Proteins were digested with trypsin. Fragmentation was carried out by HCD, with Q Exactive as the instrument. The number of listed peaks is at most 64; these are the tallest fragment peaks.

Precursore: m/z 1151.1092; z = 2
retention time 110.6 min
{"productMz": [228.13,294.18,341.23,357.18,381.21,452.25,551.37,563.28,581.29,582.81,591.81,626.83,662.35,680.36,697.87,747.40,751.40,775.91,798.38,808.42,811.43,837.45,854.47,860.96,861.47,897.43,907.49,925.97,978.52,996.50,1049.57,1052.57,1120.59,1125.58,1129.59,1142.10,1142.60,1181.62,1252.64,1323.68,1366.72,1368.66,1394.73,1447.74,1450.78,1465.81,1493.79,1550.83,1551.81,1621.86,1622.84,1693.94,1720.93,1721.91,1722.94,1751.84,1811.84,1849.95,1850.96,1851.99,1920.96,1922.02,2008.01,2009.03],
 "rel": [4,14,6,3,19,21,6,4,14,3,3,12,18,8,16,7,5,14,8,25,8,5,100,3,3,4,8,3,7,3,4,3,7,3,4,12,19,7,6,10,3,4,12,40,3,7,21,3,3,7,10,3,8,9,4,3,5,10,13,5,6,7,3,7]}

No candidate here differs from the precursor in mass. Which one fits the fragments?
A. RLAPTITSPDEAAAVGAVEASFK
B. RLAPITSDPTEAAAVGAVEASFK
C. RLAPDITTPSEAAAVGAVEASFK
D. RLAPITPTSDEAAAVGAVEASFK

Selected: B, RLAPITSDPTEAAAVGAVEASFK.

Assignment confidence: 0.99
Interpreted peaks: int AVG 228.13; y2 294.18; b3 341.23; int GAVE 357.18; y3 381.21; y4 452.25; b5 551.37; y5-H2O 563.28; y5 581.29; b12++ 626.83; b13++ 662.35; y6 680.36; b14++ 697.87; b15++ 747.40; y7 751.40; b16++ 775.91; y8 808.42; b17++ 811.43; b8-NH3 837.45; b8 854.47; b18++ 860.96; y9 907.49; y10 978.52; y11 1049.57; b10 1052.57; y12 1120.59; precursor-H2O++ 1142.10; precursor-NH3++ 1142.60; b11 1181.62; b12 1252.64; b13 1323.68; b14 1394.73; y15 1447.74; a15 1465.81; b15 1493.79; b16 1550.83; b17 1621.86; b18 1720.93; b19 1849.95; b19 iso1 1850.96; b21 2008.01